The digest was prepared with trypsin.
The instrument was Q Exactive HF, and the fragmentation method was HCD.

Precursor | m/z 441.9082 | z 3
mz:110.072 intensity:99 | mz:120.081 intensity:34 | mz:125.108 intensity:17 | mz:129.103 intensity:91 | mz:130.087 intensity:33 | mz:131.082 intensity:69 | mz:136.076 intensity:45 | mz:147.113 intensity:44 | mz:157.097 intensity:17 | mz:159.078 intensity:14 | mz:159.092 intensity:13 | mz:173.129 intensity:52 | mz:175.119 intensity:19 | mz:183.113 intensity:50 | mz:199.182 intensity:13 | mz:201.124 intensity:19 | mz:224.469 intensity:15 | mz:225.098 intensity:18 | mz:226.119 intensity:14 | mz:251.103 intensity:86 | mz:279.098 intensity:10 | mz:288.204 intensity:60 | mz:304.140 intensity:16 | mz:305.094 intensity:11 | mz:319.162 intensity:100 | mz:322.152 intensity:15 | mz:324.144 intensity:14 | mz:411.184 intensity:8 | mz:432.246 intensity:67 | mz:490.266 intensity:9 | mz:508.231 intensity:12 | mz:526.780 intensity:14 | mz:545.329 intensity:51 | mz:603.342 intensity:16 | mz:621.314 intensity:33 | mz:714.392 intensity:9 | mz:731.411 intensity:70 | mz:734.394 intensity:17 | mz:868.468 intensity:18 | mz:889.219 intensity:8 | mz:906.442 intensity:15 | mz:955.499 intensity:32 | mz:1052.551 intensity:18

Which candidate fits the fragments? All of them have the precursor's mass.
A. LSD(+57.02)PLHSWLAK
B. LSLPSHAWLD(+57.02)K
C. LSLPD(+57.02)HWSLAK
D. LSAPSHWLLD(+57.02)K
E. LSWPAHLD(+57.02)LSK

Option D.

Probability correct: 90%
Assignments:
m/z 319.162: y2
m/z 110.072: Imm-H
m/z 129.103: y1-H2O
m/z 731.411: y5
m/z 131.082: int. SA-CO
m/z 432.246: y3
m/z 173.129: a2
m/z 545.329: y4
m/z 183.113: b2-H2O
m/z 147.113: y1
m/z 130.087: y1-NH3
m/z 621.314: int. PSHWL
m/z 955.499: y7
m/z 201.124: b2
m/z 225.098: int. SH
m/z 868.468: y6
m/z 1052.551: y8
m/z 734.394: int. PSHWLL
m/z 304.140: int. PSH-H2O
m/z 322.152: int. PSH
m/z 526.780: y8^2
m/z 324.144: int. HW
m/z 159.078: int. SA
m/z 159.092: Imm-W
m/z 508.231: int. PSHW